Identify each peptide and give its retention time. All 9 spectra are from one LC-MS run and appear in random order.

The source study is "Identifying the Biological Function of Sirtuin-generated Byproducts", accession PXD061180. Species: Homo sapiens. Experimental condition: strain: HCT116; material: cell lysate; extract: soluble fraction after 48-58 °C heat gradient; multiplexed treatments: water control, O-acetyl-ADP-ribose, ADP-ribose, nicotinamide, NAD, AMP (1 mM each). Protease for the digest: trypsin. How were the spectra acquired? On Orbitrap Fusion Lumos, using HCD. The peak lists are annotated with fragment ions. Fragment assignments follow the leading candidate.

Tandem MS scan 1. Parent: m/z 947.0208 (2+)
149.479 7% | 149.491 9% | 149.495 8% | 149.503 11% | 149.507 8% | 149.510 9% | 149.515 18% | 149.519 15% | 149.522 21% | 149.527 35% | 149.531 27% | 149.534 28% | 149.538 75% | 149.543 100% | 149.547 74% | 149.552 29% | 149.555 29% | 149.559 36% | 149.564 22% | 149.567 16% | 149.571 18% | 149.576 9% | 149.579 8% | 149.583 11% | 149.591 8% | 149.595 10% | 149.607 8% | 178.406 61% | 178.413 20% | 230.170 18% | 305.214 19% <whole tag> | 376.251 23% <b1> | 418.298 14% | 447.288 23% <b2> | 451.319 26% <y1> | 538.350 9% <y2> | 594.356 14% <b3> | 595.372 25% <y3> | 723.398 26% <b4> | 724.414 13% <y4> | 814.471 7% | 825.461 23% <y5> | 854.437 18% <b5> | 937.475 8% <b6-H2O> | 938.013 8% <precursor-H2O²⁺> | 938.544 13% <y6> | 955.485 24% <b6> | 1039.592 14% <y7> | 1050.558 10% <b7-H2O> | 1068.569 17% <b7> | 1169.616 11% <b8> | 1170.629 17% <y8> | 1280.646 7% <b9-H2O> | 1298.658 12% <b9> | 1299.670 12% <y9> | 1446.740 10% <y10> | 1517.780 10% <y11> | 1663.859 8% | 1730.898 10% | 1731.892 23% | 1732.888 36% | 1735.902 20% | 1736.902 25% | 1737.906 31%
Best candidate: (tmtpro)-AAFEMTLTEGSK(tmtpro)
Match probability: 99%
RT: 54.4 min

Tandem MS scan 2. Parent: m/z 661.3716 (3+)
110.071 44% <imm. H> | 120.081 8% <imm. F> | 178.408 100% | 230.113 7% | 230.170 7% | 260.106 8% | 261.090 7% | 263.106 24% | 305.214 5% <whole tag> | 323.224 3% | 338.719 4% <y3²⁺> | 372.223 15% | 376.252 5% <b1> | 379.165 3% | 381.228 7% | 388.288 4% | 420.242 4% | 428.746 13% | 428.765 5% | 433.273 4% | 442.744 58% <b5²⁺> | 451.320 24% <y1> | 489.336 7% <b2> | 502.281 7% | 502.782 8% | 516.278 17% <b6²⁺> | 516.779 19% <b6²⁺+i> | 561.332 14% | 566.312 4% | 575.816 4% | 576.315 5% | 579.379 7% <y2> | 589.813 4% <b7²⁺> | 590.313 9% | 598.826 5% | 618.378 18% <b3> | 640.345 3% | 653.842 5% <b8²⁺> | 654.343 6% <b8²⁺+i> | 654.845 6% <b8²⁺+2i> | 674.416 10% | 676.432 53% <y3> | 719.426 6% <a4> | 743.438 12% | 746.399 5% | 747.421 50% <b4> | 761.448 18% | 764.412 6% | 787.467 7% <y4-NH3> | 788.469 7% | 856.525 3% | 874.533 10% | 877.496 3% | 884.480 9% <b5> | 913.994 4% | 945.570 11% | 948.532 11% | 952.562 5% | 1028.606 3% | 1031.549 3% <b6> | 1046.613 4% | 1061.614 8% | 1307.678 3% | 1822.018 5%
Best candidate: (tmtpro)-AIEEHFFQPQK(tmtpro)
Match probability: 99%
RT: 43.5 min

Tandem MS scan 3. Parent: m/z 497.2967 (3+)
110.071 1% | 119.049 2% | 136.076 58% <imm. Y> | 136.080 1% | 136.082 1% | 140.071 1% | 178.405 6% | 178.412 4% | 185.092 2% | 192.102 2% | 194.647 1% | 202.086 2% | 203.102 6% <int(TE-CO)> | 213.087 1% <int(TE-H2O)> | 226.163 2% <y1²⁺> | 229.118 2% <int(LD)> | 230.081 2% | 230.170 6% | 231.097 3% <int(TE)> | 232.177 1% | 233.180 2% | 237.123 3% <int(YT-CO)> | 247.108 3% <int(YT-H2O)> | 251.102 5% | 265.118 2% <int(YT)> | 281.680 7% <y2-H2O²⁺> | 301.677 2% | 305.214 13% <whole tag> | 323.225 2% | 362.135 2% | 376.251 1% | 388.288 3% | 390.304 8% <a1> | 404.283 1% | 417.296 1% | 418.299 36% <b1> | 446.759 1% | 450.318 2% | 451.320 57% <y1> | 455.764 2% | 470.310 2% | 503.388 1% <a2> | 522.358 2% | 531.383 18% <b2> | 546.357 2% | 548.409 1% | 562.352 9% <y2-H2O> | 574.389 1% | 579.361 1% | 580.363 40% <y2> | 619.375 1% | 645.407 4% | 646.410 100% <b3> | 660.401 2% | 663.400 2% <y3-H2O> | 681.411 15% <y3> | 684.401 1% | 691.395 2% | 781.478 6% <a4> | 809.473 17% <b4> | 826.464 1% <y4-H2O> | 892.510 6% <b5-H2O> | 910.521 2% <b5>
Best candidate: (tmtpro)-LLDYTEK(tmtpro)
Match probability: 99%
RT: 46.3 min

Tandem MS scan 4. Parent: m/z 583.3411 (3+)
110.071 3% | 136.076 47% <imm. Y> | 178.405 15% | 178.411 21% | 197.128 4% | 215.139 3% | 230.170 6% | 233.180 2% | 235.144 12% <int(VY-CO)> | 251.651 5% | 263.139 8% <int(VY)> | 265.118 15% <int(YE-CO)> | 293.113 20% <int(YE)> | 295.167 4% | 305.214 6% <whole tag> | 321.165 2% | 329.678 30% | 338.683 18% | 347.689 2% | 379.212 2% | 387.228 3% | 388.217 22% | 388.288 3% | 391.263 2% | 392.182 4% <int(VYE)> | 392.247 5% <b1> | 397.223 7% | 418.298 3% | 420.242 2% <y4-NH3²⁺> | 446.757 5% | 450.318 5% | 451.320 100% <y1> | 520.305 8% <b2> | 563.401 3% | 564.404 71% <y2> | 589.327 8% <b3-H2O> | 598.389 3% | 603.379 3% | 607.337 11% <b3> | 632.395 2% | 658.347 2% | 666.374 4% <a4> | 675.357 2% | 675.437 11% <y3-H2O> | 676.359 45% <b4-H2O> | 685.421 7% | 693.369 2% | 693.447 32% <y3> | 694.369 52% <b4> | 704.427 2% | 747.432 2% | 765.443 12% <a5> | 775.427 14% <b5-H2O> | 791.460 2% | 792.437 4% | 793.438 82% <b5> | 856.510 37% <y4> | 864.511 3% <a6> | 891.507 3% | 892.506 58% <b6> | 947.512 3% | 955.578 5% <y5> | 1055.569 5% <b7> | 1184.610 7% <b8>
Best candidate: (tmtpro)-SQSSVVYEIK(tmtpro)
Match probability: 99%
RT: 35.6 min

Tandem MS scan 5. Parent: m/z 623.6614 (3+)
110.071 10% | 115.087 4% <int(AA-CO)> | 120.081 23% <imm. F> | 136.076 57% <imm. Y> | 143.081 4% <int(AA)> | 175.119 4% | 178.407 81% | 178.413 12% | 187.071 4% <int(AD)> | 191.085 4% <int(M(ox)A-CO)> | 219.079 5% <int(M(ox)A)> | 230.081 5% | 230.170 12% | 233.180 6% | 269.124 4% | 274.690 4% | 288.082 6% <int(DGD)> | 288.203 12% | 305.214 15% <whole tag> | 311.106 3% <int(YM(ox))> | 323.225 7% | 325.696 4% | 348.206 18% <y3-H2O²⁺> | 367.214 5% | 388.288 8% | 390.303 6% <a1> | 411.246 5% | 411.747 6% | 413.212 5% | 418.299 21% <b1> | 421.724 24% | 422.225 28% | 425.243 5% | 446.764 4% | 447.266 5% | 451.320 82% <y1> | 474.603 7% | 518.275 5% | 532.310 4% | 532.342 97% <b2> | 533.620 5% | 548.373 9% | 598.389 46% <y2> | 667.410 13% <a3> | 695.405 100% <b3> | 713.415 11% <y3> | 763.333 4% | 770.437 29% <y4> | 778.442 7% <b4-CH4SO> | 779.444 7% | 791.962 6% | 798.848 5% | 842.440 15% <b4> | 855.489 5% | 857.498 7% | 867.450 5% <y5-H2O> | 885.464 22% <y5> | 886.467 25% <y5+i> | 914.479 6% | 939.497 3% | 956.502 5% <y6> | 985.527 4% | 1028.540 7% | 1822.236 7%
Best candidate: (tmtpro)-INYM(ox)AADGDFK(tmtpro)
Match probability: 99%
RT: 38.2 min

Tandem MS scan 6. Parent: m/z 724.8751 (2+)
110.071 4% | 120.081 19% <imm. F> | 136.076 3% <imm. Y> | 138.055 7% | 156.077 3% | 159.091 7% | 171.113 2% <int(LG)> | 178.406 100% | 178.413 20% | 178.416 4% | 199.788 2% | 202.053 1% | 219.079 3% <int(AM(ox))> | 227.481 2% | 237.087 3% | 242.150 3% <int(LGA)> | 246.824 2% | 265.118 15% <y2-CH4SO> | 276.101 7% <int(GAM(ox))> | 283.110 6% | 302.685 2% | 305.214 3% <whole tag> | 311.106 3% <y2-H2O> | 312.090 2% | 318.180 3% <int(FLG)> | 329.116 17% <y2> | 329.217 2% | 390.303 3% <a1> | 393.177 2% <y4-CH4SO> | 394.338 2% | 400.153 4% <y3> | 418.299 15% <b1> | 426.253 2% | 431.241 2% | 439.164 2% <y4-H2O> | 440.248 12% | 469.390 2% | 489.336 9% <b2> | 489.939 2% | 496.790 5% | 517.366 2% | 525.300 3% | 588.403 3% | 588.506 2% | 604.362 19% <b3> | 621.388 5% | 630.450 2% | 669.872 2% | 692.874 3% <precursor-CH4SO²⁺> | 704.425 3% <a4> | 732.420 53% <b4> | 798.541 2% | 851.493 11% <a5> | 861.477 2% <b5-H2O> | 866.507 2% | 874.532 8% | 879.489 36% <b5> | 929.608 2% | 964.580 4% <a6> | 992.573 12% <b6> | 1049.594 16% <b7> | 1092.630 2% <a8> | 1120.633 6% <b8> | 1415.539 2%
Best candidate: (tmtpro)-IADQFLGAM(ox)Y
Match probability: 99%
RT: 71.9 min

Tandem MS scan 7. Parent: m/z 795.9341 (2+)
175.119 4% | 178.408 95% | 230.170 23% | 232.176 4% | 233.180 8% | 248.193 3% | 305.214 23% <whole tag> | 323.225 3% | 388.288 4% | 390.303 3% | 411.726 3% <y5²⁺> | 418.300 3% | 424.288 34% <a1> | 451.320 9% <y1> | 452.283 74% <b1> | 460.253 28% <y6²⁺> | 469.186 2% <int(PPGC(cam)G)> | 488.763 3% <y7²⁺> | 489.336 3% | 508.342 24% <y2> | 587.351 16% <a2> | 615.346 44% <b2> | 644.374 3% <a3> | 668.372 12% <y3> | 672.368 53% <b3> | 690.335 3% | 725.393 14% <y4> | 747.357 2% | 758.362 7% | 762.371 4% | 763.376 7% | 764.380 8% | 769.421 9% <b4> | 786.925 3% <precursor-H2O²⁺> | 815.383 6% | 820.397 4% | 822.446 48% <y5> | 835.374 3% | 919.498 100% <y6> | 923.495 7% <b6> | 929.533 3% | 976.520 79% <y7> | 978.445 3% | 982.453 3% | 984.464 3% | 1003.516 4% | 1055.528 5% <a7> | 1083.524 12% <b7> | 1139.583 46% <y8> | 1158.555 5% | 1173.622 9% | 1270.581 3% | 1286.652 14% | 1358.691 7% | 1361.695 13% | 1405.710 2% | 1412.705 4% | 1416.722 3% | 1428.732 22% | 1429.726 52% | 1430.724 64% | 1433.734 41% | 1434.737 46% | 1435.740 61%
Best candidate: (tmtpro)-FYGPPGC(cam)GK(tmtpro)
Match probability: 99%
RT: 25.7 min

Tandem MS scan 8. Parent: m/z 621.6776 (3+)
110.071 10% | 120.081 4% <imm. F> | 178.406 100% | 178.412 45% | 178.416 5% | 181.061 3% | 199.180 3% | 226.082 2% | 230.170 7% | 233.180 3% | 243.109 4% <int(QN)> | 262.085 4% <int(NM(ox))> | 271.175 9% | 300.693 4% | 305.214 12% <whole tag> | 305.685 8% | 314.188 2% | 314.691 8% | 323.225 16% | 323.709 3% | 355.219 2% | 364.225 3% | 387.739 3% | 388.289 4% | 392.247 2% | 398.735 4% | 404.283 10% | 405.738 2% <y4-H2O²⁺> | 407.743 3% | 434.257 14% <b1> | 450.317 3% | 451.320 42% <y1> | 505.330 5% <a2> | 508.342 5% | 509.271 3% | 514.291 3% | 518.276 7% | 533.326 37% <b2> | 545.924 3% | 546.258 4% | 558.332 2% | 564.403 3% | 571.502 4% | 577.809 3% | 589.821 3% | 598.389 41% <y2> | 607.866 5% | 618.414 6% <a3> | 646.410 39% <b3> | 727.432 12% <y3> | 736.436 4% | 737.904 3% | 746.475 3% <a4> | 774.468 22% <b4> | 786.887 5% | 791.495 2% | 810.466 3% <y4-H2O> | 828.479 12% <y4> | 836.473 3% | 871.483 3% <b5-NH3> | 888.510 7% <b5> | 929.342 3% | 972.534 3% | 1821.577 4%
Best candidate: (tmtpro)-EVIQNM(ox)TEFK(tmtpro)
Match probability: 99%
RT: 31.7 min

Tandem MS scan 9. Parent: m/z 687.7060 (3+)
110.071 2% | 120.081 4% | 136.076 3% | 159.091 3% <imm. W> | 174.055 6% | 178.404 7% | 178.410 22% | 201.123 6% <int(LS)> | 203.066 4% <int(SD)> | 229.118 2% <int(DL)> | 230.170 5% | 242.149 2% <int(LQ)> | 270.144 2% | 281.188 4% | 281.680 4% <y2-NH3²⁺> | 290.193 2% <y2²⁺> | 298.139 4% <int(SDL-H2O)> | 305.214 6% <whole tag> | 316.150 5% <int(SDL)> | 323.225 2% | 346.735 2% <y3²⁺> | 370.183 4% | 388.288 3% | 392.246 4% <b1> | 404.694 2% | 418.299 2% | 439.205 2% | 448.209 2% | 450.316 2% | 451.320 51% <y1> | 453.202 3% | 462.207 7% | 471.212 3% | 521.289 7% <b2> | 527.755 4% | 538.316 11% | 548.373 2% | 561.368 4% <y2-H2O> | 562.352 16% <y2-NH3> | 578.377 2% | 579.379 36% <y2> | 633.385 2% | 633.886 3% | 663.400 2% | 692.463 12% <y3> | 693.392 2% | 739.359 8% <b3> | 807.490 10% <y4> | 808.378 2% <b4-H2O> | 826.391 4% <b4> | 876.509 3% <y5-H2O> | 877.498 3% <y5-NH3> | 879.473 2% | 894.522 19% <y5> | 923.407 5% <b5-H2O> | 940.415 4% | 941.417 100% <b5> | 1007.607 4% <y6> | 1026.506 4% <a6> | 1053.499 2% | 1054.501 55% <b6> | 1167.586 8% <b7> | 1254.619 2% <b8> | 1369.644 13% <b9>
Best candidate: (tmtpro)-SEW(diox)SDLLSDLQK(tmtpro)
Match probability: 90%
RT: 78.8 min